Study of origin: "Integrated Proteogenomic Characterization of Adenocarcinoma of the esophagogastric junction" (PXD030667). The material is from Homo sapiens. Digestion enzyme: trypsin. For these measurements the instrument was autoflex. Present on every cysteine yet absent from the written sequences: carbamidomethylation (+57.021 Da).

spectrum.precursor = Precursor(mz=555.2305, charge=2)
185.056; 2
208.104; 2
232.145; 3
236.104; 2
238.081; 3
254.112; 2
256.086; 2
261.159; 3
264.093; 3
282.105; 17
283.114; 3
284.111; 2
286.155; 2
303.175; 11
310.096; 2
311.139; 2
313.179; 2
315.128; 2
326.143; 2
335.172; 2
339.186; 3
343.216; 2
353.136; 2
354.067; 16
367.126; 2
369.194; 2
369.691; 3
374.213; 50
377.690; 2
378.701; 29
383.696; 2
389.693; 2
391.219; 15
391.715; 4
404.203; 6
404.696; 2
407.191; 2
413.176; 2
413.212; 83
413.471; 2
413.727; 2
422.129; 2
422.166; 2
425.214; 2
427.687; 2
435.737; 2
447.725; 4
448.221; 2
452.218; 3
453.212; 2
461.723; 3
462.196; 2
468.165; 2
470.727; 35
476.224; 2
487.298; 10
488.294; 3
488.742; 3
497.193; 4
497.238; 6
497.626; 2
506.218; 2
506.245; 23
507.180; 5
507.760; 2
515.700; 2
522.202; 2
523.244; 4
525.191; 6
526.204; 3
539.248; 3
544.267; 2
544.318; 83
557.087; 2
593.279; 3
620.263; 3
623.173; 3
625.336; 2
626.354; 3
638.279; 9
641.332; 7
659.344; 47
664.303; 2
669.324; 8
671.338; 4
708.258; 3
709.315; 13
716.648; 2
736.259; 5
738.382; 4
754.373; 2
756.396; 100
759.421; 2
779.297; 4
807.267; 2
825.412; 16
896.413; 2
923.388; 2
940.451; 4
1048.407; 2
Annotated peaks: 256.086 -> b3-H3PO4; 286.155 -> y3-NH3; 303.175 -> y3; 354.067 -> b3; 369.691 -> y8-H2O++; 374.213 -> y4; 378.701 -> y8++; 413.212 -> y9-H3PO4++; 462.196 -> y9++; 468.165 -> b5-H3PO4; 470.727 -> y10-H3PO4++; 487.298 -> y5; 506.245 -> parent-H3PO4++; 525.191 -> b6-H3PO4; 544.318 -> y6; 623.173 -> b6; 638.279 -> b7-H3PO4; 641.332 -> y7-H2O; 659.344 -> y7; 708.258 -> a7; 709.315 -> b8-H3PO4; 736.259 -> b7; 738.382 -> y8-H2O; 756.396 -> y8; 825.412 -> y9-H3PO4; 923.388 -> y9; 940.451 -> y10-H3PO4
Peptide candidates: {"ADS(ph)PDGLAAGR": "firm, 99%"}
Mods: phosphorylation on S3 | Chemical formula: C41H69N14O20P | Calculated monoisotopic mass: 1108.4550 Da | Precursor mass error: -7.7 ppm | Bonds covered: 7 of 10 | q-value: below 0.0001 | Source protein: KN motif and ankyrin repeat domain-containing protein 3 (KANK3, Q6NY19) | Species: Homo sapiens | Neutral mass: 1108.446 Da | Order taken from the database: A1-D2, A9-R11